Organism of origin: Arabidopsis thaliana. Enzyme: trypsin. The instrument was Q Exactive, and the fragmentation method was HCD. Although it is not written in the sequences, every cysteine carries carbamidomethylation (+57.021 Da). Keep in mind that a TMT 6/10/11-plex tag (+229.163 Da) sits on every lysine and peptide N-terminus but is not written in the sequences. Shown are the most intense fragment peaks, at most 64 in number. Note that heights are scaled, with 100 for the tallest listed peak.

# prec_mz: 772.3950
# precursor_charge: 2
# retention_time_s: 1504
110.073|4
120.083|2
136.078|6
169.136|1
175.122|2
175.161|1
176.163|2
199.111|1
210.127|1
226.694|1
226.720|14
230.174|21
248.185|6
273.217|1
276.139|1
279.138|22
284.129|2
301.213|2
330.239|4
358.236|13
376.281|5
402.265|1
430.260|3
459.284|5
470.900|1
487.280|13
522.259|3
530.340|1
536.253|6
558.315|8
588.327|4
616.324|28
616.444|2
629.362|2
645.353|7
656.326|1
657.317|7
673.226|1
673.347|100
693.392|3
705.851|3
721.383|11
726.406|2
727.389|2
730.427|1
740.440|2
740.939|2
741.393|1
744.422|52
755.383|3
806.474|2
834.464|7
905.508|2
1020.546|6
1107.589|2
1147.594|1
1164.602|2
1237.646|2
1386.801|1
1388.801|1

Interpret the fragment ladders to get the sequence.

For the precursor at m/z 772.3950 in charge state 2+, the neutral mass is 1542.775 Da.

Stepping through the b ions from the N-terminus, beginning from a proton (1.007):
b1 301.213: +300.206 = A with the terminal +229.16
b2 430.260: +129.047 = E
b3 558.315: +128.055 = Q
b4 721.383: +163.068 = Y
b5 834.464: +113.081 = L/I
b6 905.508: +71.044 = A
b7 1020.546: +115.038 = D
b8 1107.589: +87.043 = S
b9 1164.602: +57.013 = G
What is left from the last b ion to MH+ less water: 361.17 = a stretch of undetermined residues

Reading, N- to C-terminus: AEQYLADSG[gap 361.17] (unresolved stretches are given as masses). I and L are not distinguished.

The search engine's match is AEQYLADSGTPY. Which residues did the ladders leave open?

361.17 = TPY (calculated 361.164)
Peptide mass: 1542.740 Da (calculated).

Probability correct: 99%
Matched peaks:
| m/z | ion |
|---|---|
| 136.08 | imm. Y |
| 230.17 | whole tag |
| 273.22 | a1 |
| 279.14 | y2 |
| 301.21 | b1 |
| 402.27 | a2 |
| 430.26 | b2 |
| 530.34 | a3 |
| 558.32 | b3 |
| 693.39 | a4 |
| 721.38 | b4 |
| 806.47 | a5 |
| 834.46 | b5 |
| 905.51 | b6 |
| 1020.55 | b7 |
| 1107.59 | b8 |
| 1147.59 | b9-17 |
| 1164.60 | b9 |